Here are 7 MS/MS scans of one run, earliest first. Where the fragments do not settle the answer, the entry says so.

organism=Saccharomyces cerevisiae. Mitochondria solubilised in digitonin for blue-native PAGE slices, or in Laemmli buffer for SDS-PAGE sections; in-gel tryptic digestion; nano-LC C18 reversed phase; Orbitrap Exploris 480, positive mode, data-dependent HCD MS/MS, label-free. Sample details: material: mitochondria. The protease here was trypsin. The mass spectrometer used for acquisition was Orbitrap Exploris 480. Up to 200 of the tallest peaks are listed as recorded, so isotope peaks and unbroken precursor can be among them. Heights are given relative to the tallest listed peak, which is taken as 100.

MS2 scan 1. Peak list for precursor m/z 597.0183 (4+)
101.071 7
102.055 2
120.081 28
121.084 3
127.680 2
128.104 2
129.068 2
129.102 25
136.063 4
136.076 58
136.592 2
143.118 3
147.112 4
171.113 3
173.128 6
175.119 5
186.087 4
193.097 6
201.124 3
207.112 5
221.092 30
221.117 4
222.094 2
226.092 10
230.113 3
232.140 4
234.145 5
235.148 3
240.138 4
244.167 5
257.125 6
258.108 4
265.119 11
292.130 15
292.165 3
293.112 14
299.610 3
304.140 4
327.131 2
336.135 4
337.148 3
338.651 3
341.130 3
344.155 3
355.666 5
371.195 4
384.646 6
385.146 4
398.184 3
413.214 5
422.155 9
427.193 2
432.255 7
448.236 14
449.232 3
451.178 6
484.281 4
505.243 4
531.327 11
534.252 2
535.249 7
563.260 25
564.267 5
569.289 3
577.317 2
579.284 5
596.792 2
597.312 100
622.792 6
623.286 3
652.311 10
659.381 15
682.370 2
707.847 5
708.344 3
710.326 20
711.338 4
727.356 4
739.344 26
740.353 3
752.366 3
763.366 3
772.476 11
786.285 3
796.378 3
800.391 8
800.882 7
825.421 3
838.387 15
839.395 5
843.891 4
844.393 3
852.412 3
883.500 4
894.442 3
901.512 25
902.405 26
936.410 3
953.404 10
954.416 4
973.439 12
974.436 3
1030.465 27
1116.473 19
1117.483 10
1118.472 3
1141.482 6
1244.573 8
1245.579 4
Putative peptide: RMM(+31.99)M(+15.99)TSGQAVKYDGAFDC(+57.02)LR - 0.55; RM(+31.99)MM(+15.99)TSGQAVKYDGAFDC(+57.02)LR - 0.35
The site of the modification is ambiguous.
Protein match: ADP,ATP carrier protein 2 (PET9, P18239)
Peak assignments under the best match: 175.119 -> y1, 448.236 -> y3, 563.260 -> y4, 710.326 -> y5, 355.666 -> y5^2+, 838.387 -> y7, 953.404 -> y8, 1116.473 -> y9, 1244.573 -> y10, 622.792 -> y10^2+, 707.847 -> y12^2+, 800.391 -> y14^2+, 843.891 -> y15^2+, 451.178 -> b3, 226.092 -> b3^2+, 299.610 -> b4^2+, 786.285 -> b6, 422.155 -> b7^2+, 1141.482 -> b10, 763.366 -> y6-H2O, 136.063 -> b2-NH3^2+, 341.130 -> b5-H2O^2+, 384.646 -> b6-H2O^2+, 257.125 -> GQA internal, 344.155 -> SGQA internal, 101.071 -> Q immonium, 120.081 -> F immonium, 136.076 -> Y immonium, 121.084 -> F immonium iso1, 385.146 -> b6-H2O^2+ iso1, 564.267 -> y4 iso1, 708.344 -> y12^2+ iso1, 839.395 -> y7 iso1, 844.393 -> y15^2+ iso1, 1117.483 -> y9 iso1, 1245.579 -> y10 iso1

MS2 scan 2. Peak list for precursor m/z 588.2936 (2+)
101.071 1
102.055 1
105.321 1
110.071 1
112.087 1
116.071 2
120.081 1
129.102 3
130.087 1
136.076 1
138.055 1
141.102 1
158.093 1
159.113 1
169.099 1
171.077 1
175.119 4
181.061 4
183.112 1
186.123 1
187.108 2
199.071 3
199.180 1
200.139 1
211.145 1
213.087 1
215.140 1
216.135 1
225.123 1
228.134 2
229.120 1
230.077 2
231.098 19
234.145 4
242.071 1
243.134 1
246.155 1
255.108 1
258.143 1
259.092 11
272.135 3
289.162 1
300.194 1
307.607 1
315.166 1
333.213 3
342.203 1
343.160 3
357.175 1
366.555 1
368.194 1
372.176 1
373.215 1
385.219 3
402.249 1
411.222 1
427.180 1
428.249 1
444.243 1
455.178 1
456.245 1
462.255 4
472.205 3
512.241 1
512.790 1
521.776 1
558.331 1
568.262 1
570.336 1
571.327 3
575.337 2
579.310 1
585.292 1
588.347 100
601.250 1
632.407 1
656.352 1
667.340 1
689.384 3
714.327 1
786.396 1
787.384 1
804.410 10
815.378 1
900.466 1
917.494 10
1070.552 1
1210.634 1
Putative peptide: no confident match

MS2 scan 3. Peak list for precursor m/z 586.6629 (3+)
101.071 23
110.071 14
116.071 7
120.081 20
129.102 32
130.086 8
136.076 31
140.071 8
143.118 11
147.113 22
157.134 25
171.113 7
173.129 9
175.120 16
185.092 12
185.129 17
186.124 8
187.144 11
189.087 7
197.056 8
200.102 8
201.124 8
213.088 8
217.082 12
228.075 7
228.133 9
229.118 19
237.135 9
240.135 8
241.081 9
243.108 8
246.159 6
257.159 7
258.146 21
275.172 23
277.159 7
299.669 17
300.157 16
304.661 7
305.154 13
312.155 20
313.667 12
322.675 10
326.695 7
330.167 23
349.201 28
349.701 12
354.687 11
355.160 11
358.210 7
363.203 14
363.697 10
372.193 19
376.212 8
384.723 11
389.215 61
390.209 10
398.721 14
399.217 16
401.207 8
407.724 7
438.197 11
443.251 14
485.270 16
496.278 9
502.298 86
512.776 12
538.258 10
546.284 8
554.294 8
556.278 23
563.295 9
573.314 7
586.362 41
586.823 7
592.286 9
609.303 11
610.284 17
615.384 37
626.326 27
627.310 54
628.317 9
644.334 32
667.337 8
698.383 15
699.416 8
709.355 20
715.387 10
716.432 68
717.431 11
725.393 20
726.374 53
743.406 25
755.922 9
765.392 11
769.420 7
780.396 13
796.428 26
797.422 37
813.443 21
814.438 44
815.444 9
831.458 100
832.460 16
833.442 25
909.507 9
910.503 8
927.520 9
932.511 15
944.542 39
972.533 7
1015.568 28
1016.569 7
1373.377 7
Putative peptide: QTGK(+57.02)TAVALDTILNQK - 0.75
Peak assignments: 147.113 -> y1, 275.172 -> y2, 389.215 -> y3, 502.298 -> y4, 615.384 -> y5, 716.432 -> y6, 831.458 -> y7, 944.542 -> y8, 644.334 -> b6, 322.675 -> b6^2+, 743.406 -> b7, 814.438 -> b8, 407.724 -> b8^2+, 927.520 -> b9, 129.102 -> y1-H2O, 130.086 -> y1-NH3, 257.159 -> y2-H2O, 258.146 -> y2-NH3, 485.270 -> y4-NH3, 813.443 -> y7-H2O, 213.088 -> b2-NH3, 556.278 -> b5-NH3, 626.326 -> b6-H2O, 627.310 -> b6-NH3, 313.667 -> b6-H2O^2+, 725.393 -> b7-H2O, 726.374 -> b7-NH3, 363.203 -> b7-H2O^2+, 363.697 -> b7-NH3^2+, 796.428 -> b8-H2O, 797.422 -> b8-NH3, 398.721 -> b8-H2O^2+, 512.776 -> b10-H2O^2+, 563.295 -> b11-H2O^2+, 101.071 -> a1, 143.118 -> AV-CO internal, 157.134 -> AL-CO internal, 171.113 -> AV internal, 185.129 -> AL internal, 189.087 -> DT-CO internal, 201.124 -> LD-CO internal, 217.082 -> DT internal, 228.133 -> LN internal, 229.118 -> LD internal, 243.108 -> NQ internal, 300.157 -> ALD internal, 312.155 -> LDT-H2O internal, 330.167 -> LDT internal, 358.210 -> K(+57.02)TA internal, 443.251 -> LDTI internal, 628.317 -> b6-NH3 iso1, 717.431 -> y6 iso1, 815.444 -> b8 iso1, 832.460 -> y7 iso1

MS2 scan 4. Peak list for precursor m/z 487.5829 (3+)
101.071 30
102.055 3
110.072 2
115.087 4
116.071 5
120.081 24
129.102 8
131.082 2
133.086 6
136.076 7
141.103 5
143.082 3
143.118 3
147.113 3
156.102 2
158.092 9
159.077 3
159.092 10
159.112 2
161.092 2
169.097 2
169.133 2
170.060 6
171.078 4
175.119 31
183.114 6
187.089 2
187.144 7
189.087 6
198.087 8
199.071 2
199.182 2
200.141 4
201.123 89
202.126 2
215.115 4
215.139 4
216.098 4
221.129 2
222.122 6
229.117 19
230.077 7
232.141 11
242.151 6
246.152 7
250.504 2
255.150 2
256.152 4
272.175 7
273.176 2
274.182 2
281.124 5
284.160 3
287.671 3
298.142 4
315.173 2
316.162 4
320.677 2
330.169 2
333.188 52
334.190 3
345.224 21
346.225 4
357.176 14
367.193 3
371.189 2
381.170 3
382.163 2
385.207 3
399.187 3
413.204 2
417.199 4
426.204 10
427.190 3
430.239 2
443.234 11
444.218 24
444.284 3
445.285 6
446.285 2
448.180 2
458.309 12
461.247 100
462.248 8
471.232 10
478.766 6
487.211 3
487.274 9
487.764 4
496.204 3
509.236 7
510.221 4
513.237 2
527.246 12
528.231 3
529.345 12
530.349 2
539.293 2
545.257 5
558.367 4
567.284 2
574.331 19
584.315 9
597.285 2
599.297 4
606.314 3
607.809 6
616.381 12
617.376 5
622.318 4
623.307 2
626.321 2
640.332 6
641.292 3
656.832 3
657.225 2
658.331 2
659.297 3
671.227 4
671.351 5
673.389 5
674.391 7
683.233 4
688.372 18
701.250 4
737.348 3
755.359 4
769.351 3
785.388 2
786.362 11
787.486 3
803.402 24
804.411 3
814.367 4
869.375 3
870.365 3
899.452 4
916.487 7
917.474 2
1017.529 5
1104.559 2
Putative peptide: DLQSTLDNIQSAR - 0.99
Share of listed intensity explained: 61%
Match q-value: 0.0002
Protein match: ATP synthase subunit d, mitochondrial (ATP7, P30902)
Residues the ladder does not order: D1-L2
Peak assignments: 175.119 -> y1, 246.152 -> y2, 333.188 -> y3, 461.247 -> y4, 574.331 -> y5, 287.671 -> y5^2+, 688.372 -> y6, 803.402 -> y7, 916.487 -> y8, 1017.529 -> y9, 1104.559 -> y10, 229.117 -> b2, 357.176 -> b3, 545.257 -> b5, 658.331 -> b6, 158.092 -> y1-NH3, 315.173 -> y3-H2O, 316.162 -> y3-NH3, 443.234 -> y4-H2O, 444.218 -> y4-NH3, 222.122 -> y4-H2O^2+, 671.351 -> y6-NH3, 785.388 -> y7-H2O, 786.362 -> y7-NH3, 899.452 -> y8-NH3, 607.809 -> y11-H2O^2+, 426.204 -> b4-H2O, 427.190 -> b4-NH3, 527.246 -> b5-H2O, 528.231 -> b5-NH3, 640.332 -> b6-H2O, 755.359 -> b7-H2O, 201.123 -> a2, 131.082 -> SA-CO internal, 159.077 -> SA internal, 161.092 -> ST-CO internal, 171.078 -> ST-H2O internal, 187.144 -> TL-CO internal, 189.087 -> ST internal, 198.087 -> QS-H2O internal, 215.139 -> TL internal, 216.098 -> QS internal, 230.077 -> DN internal, 242.151 -> LQ internal, 417.199 -> STLD internal, 101.071 -> Q immonium, 202.126 -> a2 iso1, 334.190 -> y3 iso1, 462.248 -> y4 iso1, 804.411 -> y7 iso1

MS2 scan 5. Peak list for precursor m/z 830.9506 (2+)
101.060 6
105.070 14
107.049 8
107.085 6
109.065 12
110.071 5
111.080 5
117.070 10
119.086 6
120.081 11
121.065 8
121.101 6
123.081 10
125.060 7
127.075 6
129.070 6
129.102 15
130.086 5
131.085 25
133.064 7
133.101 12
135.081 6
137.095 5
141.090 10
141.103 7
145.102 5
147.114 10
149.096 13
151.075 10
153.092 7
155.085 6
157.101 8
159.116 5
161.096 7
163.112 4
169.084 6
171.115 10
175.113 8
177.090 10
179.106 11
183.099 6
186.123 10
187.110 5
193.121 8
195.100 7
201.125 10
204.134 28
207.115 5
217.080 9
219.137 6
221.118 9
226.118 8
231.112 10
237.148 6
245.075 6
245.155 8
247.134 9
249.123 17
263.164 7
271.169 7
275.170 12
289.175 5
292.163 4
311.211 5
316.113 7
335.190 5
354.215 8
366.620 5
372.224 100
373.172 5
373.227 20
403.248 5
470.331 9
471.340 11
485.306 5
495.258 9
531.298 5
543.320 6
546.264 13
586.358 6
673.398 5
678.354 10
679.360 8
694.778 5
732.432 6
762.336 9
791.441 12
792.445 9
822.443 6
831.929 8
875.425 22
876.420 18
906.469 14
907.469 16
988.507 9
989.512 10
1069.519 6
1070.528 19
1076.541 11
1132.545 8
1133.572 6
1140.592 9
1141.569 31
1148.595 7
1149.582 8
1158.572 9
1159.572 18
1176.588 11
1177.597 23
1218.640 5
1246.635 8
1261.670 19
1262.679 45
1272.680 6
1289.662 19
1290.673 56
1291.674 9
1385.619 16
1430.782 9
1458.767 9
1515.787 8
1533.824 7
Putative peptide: (+27.99)-RFVDESLLSTLPAGK - 0.65
Peak assignments: 147.114 -> y1, 204.134 -> y2, 275.170 -> y3, 372.224 -> y4, 485.306 -> y5, 586.358 -> y6, 673.398 -> y7, 546.264 -> b4, 762.336 -> b6, 875.425 -> b7, 988.507 -> b8, 1176.588 -> b10, 1289.662 -> b11, 129.102 -> y1-H2O, 130.086 -> y1-NH3, 186.123 -> y2-H2O, 187.110 -> y2-NH3, 354.215 -> y4-H2O, 1458.767 -> y14-H2O, 1158.572 -> b10-H2O, 1159.572 -> b10-NH3, 403.248 -> a3, 1148.595 -> a10, 1261.670 -> a11, 822.443 -> p-NH3^2+, 226.118 -> PAG internal, 120.081 -> F immonium, 373.227 -> y4 iso1, 989.512 -> b8 iso1

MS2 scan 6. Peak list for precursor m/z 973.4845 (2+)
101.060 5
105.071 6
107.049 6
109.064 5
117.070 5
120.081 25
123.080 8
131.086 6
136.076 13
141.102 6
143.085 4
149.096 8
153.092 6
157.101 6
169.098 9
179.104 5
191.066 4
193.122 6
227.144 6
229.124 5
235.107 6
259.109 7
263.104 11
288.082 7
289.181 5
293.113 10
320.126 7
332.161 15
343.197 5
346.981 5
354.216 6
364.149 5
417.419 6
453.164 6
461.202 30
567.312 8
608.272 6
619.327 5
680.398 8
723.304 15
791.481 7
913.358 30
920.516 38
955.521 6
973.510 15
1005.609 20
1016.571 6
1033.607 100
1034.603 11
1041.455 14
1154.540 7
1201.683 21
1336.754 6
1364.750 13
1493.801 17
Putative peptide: KGPAPLNLEIPAYEFDGD - 0.90
Share of listed intensity explained: 73%
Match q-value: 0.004
Protein match: Cytochrome b-c1 complex subunit Rieske, mitochondrial (RIP1, P08067)
Residues the ladder does not order: K1-A4, P5-L8, P11-A12, F15-D16, G17-D18
Peak assignments: 191.066 -> y2, 453.164 -> y4, 913.358 -> y8, 354.216 -> b4, 791.481 -> b8, 920.516 -> b9, 1033.607 -> b10, 1201.683 -> b12, 1364.750 -> b13, 1493.801 -> b14, 288.082 -> y3-H2O, 169.098 -> b2-NH3, 1016.571 -> b10-NH3, 1005.609 -> a10, 1336.754 -> a13, 235.107 -> AY internal, 263.104 -> FD internal, 293.113 -> YE internal, 320.126 -> FDG internal, 332.161 -> PAY internal, 364.149 -> AYE internal, 461.202 -> PAYE internal, 567.312 -> PLNLE internal, 608.272 -> PAYEF internal, 680.398 -> PLNLEI internal, 723.304 -> PAYEFD internal, 120.081 -> F immonium, 136.076 -> Y immonium, 1034.603 -> b10 iso1

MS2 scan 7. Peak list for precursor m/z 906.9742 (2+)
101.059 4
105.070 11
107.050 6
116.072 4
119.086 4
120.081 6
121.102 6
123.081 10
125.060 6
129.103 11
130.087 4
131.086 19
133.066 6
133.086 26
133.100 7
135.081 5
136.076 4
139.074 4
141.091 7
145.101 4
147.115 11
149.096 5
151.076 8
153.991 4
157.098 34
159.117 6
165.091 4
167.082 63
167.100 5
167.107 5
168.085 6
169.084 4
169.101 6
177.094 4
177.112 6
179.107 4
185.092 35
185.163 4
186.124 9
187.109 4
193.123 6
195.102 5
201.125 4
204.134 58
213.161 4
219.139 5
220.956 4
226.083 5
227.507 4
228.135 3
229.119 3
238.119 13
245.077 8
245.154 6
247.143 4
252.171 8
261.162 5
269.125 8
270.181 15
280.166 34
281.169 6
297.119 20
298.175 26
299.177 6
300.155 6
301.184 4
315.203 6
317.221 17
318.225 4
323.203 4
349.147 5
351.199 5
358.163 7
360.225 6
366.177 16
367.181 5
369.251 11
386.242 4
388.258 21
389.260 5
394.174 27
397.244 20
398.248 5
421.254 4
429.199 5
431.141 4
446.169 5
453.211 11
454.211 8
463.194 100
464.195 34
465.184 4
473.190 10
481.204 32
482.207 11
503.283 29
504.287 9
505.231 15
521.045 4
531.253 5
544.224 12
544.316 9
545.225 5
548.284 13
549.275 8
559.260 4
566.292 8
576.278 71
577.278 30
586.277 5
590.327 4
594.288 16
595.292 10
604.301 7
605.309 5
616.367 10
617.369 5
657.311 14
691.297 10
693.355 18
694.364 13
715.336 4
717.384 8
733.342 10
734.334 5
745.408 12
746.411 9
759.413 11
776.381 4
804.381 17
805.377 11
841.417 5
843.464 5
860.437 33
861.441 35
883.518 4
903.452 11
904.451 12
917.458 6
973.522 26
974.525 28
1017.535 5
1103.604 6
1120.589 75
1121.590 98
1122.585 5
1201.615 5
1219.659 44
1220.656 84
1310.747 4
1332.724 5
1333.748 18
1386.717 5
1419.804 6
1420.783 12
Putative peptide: (-18.01)-ENAPSIVFIDEIDAIGK - 0.75
Peak assignments: 147.115 -> y1, 204.134 -> y2, 317.221 -> y3, 388.258 -> y4, 503.283 -> y5, 616.367 -> y6, 745.408 -> y7, 860.437 -> y8, 973.522 -> y9, 1120.589 -> y10, 1219.659 -> y11, 226.083 -> b2, 297.119 -> b3, 394.174 -> b4, 481.204 -> b5, 594.288 -> b6, 693.355 -> b7, 129.103 -> y1-H2O, 130.087 -> y1-NH3, 186.124 -> y2-H2O, 187.109 -> y2-NH3, 463.194 -> b5-H2O, 576.278 -> b6-H2O, 269.125 -> a3, 366.177 -> a4, 453.211 -> a5, 566.292 -> a6, 280.166 -> PSI-H2O internal, 298.175 -> PSI internal, 300.155 -> IDA internal, 358.163 -> IDE internal, 397.244 -> PSIV internal, 429.199 -> EIDA internal, 473.190 -> DEID internal, 505.231 -> FIDE internal, 544.316 -> PSIVF internal, 120.081 -> F immonium, 281.169 -> PSI-H2O internal iso1, 299.177 -> PSI internal iso1, 318.225 -> y3 iso1, 367.181 -> a4 iso1, 389.260 -> y4 iso1, 398.248 -> PSIV internal iso1, 464.195 -> b5-H2O iso1, 482.207 -> b5 iso1, 504.287 -> y5 iso1, 577.278 -> b6-H2O iso1, 595.292 -> b6 iso1, 617.369 -> y6 iso1, 694.364 -> b7 iso1, 746.411 -> y7 iso1, 861.441 -> y8 iso1, 974.525 -> y9 iso1, 1121.590 -> y10 iso1, 1122.585 -> y10 iso2